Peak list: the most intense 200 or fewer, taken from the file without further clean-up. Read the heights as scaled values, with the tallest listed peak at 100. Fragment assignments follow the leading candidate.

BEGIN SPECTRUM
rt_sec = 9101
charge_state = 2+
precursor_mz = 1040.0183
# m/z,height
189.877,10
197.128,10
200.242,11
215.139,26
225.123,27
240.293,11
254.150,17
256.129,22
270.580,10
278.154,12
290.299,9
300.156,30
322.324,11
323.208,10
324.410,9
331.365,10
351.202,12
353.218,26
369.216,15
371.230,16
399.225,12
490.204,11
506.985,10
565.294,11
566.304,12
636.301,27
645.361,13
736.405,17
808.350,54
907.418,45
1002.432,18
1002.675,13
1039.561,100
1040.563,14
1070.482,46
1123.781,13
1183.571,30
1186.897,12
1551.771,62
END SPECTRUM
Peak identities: y2 +MK at 278.15 | y6 at 636.30 | y8 +GD at 808.35 | y9 +V at 907.42 | y10 +Y at 1070.48 | y11 +L at 1183.57 | y15 at 1551.77 | b3 +ELG at 300.16 | b4 +V at 399.23 | b2-H2O at 225.12 | a2 at 215.14 | a4 at 371.23 | internal-PAS at 256.13 | internal-PASI at 369.22 | internal-PASILY at 645.36
Assignment: ELGVEPASILYVGDSGVDMK
Confidence: very likely
PTMs: none
Calculated mass: 2078.0242 Da
Error: -1.0 ppm
Bonds covered: 9 of 19
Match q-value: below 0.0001
Order not shown by the fragments: E1-G3, P6-I9, G13-D14, S15-D18, M19-K20

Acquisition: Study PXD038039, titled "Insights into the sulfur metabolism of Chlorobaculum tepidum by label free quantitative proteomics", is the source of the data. The sample derives from Chlorobaculum tepidum TLS. Recorded for this sample: material: whole cell lysate; time: 40 hours post incubation. The proteins were cleaved with trypsin. Precursors were fragmented using HCD.